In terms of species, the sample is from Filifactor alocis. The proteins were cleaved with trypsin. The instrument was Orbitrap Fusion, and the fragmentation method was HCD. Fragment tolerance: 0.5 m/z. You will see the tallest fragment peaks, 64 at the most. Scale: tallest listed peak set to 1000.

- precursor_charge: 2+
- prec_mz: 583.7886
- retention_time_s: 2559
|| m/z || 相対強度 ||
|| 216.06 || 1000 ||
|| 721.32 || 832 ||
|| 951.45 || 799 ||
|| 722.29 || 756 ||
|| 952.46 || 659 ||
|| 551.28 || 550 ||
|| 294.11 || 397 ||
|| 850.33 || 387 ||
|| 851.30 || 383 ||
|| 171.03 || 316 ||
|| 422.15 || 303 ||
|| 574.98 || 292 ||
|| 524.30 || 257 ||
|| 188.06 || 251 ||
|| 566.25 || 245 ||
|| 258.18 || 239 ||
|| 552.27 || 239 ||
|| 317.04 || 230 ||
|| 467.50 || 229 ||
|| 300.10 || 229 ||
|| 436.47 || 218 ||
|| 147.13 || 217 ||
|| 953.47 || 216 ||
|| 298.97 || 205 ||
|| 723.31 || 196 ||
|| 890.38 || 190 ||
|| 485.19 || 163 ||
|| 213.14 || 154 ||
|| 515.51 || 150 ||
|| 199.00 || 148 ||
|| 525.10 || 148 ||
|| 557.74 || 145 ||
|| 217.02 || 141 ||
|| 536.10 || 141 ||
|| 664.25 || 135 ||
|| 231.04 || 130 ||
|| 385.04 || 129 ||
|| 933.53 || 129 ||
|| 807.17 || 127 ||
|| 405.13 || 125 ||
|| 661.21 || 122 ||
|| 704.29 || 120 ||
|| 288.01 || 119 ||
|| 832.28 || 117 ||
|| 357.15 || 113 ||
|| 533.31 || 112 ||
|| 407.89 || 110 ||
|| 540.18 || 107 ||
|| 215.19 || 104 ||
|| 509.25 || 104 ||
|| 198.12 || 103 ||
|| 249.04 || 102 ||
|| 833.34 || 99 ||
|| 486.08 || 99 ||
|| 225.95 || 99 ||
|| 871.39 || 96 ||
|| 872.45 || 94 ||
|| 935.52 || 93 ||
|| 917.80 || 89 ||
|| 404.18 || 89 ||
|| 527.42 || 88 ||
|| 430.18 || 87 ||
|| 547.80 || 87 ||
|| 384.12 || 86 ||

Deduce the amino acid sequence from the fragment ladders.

The precursor m/z of 583.7886 at charge 2+ translates to a neutral mass of 1165.563 Da.

Stepping through the y ions from the C-terminus, beginning from water plus a proton (19.018):
y1 147.13: +128.11 = K/Q
y2 294.11: +146.98 = F
y3 422.15: +128.04 = K/Q
y4 551.28: +129.13 = E
y5 664.25: +112.97 = L/I
y6 721.32: +57.07 = G
y7 850.33: +129.01 = E
y8 951.45: +101.12 = T
Step from the last y ion to MH+: 215.12 = a gap that could be K/Q + S, or N + T

b fragments, read from the N-terminus, starting with one proton (1.007):
b2 216.06: +215.05 = a gap that could be K/Q + S, or N + T
b3 317.04: +100.98 = T

So far the sequence reads <gap 215.05>TEGLE(K/Q)F(K/Q), with masses in place of the unread parts. Leu and Ile weigh the same, so both are written L.

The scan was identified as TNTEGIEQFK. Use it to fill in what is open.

- TN: calculated 215.091, observed 215.05
Whole peptide: calculated 1165.562 Da, measured 1165.563.

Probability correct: 0.99
Peak labels: y1 (147.13); a2 (188.06); b2-H2O (198.12); b2-NH3 (199.00); b2 (216.06); y2 (294.11); b3-NH3 (300.10); b3 (317.04); y3-H2O (404.18); y3-NH3 (405.13); y3 (422.15); b5-H2O (485.19); y4 (551.28); y4 iso1 (552.27); precursor-H2O^2+ (574.98); y5 (664.25); y6-NH3 (704.29); y6 (721.32); y7 (850.33); y8 (951.45)